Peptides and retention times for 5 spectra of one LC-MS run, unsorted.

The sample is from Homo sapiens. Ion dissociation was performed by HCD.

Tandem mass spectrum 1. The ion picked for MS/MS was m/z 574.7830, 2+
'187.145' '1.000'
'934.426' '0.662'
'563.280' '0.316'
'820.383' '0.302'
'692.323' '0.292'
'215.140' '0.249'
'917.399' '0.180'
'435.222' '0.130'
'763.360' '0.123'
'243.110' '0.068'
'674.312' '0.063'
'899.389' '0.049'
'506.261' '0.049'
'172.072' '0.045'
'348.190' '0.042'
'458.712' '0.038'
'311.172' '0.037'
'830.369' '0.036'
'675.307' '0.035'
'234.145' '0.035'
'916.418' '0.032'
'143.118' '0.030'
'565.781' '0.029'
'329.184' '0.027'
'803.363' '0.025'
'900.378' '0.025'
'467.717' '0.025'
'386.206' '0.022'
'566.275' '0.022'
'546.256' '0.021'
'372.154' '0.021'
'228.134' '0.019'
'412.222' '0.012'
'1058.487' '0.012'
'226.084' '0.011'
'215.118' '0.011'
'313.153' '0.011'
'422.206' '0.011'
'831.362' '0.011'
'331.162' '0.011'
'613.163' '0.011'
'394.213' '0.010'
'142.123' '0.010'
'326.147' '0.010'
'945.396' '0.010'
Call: TLNGAEGASNSK, confident, 99%
Assignments:
  187.145 a2
  934.426 y10
  563.280 y6
  820.383 y9
  692.323 y7
  215.140 b2
  917.399 y10-NH3
  435.222 y4
  763.360 y8
  243.110 int(NGA)
  674.312 y7-H2O
  506.261 y5
  172.072 int(NG)
  348.190 y3
  458.712 y10-H2O^2
  311.172 b3-H2O
  234.145 y2
  916.418 y10-H2O
  565.781 precursor-H2O^2
  329.184 b3
  803.363 y9-NH3
  467.717 y10^2
  386.206 b4
  566.275 precursor-NH3^2
  546.256 y6-NH3
  372.154 int(NGAE)
  228.134 int(LN)
  331.162 y3-NH3
Recorded at 20.7 min

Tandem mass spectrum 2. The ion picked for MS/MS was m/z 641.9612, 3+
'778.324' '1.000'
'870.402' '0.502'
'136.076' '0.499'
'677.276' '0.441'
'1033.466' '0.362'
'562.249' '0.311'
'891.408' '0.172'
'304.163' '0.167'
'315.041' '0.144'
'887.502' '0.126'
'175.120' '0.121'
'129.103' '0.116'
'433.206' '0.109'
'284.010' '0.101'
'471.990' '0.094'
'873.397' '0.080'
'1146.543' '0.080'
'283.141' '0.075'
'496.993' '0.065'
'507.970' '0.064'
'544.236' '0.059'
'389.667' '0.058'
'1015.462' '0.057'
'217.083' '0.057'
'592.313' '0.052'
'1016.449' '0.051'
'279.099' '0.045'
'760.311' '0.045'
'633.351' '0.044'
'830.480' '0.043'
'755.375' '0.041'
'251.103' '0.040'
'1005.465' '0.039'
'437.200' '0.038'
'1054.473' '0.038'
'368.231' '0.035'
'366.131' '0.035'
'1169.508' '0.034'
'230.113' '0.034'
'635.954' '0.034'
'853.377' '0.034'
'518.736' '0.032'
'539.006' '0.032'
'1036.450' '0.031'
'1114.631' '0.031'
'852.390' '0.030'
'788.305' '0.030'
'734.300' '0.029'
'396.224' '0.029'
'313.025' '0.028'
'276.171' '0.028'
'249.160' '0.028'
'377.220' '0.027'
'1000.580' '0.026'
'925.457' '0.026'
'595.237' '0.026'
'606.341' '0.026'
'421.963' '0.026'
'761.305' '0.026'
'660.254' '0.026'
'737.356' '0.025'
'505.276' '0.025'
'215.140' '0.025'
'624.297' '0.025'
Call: KFTQSYDYLTDEEER, confident, 99%
Assignments:
  778.324 y6
  870.402 b7
  136.076 immonium Y
  677.276 y5
  1033.466 b8
  562.249 y4
  891.408 y7
  304.163 y2
  175.120 y1
  433.206 y3
  873.397 y7-H2O
  1146.543 b9
  544.236 y4-H2O
  389.667 y6^2
  1015.462 b8-H2O
  217.083 int(TD)
  592.313 b5
  279.099 int(YD)
  760.311 y6-H2O
  755.375 b6
  251.103 int(SY)
  1005.465 a8
  437.200 y7-H2O^2
  1054.473 y8
  366.131 int(SYD)
  1169.508 y9
  230.113 int(TQ)
  635.954 precursor-H2O^3
  853.377 b7-NH3
  518.736 y8-H2O^2
  852.390 b7-H2O
  276.171 b2
  377.220 b3
  660.254 y5-NH3
  505.276 b4
  215.140 int(LT)
  624.297 b10^2
Recorded at 37.5 min

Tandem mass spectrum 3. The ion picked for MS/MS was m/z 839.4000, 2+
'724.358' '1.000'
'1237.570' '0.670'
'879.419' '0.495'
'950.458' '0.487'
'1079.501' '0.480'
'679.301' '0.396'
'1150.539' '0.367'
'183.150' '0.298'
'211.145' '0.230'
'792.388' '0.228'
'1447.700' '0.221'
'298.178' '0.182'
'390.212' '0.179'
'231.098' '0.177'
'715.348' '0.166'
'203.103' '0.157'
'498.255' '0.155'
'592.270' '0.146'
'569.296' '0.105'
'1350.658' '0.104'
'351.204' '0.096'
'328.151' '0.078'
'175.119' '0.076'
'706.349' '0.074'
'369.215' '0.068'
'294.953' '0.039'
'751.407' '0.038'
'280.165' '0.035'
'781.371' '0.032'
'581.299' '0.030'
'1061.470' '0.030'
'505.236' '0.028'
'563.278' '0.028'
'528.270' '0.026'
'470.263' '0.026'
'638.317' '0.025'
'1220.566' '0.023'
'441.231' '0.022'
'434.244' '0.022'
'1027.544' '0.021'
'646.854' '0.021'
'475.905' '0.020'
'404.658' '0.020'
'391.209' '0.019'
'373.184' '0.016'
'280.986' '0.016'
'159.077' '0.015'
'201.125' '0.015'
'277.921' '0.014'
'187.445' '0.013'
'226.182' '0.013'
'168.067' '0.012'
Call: TEPLSAEASLSSDSQR, fairly confident, 90%
Assignments:
  724.358 y14^2
  1237.570 y12
  879.419 y8
  950.458 y9
  1079.501 y10
  679.301 y6
  1150.539 y11
  183.150 int(PL-CO)
  211.145 int(PL)
  792.388 y7
  1447.700 y14
  298.178 int(PLS)
  390.212 y3
  231.098 b2
  715.348 y14-H2O^2
  203.103 a2
  498.255 int(PLSAE)
  592.270 y5
  569.296 int(PLSAEA)
  1350.658 y13
  328.151 b3
  175.119 y1
  369.215 int(PLSA)
  280.165 int(PLS-H2O)
  781.371 b8-H2O
  581.299 b6-H2O
  505.236 y4
  528.270 b5
  441.231 b4
  373.184 y3-NH3
  159.077 int(SA)
  201.125 int(LS)
Recorded at 33.1 min

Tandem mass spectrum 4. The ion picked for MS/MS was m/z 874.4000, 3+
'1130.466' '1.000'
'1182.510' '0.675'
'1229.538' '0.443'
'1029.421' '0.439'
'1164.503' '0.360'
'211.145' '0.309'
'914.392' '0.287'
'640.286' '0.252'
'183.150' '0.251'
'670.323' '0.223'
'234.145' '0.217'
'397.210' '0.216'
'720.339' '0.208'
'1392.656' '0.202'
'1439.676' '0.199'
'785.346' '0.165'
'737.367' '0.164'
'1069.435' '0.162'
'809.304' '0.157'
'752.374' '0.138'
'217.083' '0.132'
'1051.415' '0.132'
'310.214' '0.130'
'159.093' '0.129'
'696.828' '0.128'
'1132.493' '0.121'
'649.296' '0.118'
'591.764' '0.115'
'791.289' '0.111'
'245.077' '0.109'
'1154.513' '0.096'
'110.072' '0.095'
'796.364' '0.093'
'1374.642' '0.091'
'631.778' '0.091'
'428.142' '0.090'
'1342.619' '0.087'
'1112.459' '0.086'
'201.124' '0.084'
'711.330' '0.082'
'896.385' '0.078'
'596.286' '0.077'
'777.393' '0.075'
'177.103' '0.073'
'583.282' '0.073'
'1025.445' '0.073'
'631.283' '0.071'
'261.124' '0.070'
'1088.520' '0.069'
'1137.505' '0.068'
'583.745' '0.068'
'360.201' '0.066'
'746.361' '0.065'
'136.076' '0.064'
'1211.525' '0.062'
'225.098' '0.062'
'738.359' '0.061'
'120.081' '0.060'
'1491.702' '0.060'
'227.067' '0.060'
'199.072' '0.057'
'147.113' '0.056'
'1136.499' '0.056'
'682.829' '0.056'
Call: EDNSPEHPYLPLVTDEDSWYSK, confident, 99%
Assignments:
  1130.466 y9
  1182.510 b10
  1229.538 y10
  1029.421 y8
  1164.503 b10-H2O
  211.145 int(LP)
  914.392 y7
  640.286 b11^2
  183.150 int(LP-CO)
  670.323 y5
  234.145 y2
  397.210 y3
  720.339 y12^2
  1392.656 b12
  1439.676 y12
  785.346 y6
  737.367 int(PEHPYL)
  1069.435 b9
  809.304 b7
  217.083 a2
  1051.415 b9-H2O
  310.214 int(PLV)
  159.093 immonium W
  696.828 b12^2
  591.764 b10^2
  245.077 b2
  1154.513 a10
  110.072 immonium H
  1374.642 b12-H2O
  631.778 b11-NH3^2
  428.142 b4-H2O
  1342.619 y11
  1112.459 y9-H2O
  201.124 int(VT)
  711.330 y12-H2O^2
  896.385 y7-H2O
  631.283 b11-H2O^2
  261.124 int(PY)
  1088.520 y18^2
  746.361 b13^2
  136.076 immonium Y
  1211.525 y10-H2O
  1491.702 b13
  227.067 b2-H2O
  147.113 y1
Recorded at 53.2 min

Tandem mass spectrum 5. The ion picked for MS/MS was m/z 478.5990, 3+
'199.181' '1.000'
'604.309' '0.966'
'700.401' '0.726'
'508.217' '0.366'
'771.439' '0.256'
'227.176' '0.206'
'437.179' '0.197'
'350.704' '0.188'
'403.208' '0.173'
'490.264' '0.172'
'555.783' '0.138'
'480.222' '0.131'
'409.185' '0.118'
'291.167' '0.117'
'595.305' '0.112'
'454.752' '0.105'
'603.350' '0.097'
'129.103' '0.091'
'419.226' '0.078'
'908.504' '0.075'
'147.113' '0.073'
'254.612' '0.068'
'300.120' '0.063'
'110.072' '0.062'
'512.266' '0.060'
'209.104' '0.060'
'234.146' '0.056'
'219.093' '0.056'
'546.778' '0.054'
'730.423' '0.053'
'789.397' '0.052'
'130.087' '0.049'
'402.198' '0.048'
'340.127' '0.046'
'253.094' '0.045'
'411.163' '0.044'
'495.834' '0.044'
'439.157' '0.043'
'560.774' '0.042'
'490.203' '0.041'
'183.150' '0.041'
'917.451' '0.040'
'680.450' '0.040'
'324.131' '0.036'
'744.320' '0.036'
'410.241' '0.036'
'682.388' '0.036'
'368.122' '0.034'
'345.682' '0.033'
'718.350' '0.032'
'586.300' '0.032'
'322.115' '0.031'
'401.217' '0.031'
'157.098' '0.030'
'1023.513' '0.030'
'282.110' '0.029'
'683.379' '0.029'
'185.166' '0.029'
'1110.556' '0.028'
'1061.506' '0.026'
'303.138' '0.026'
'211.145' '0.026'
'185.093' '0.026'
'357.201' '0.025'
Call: LIPSDHAPLAQGSK, confident, 99%
Assignments:
  199.181 a2
  604.309 y12^2
  700.401 y7
  508.217 int(PSDHA)
  771.439 y8
  227.176 b2
  437.179 int(PSDH)
  350.704 y7^2
  403.208 y12^3
  490.264 y5
  555.783 y11^2
  291.167 y3
  595.305 y12-H2O^2
  454.752 y9^2
  603.350 y6
  129.103 y1-H2O
  419.226 y4
  908.504 y9
  147.113 y1
  300.120 int(PSD)
  110.072 immonium H
  512.266 y10^2
  209.104 int(HA)
  234.146 y2
  546.778 y11-H2O^2
  130.087 y1-NH3
  402.198 y4-NH3
  340.127 int(SDH)
  253.094 int(DH)
  411.163 int(SDHA)
  183.150 int(IP-CO)
  324.131 int(DHA)
  410.241 int(PLAQ)
  682.388 y7-H2O
  322.115 int(SDH-H2O)
  401.217 y4-H2O
  157.098 int(PS-CO)
  282.110 int(PSD-H2O)
  683.379 y7-NH3
  1110.556 y11
  211.145 int(IP)
  185.093 int(PS)
Recorded at 28.0 min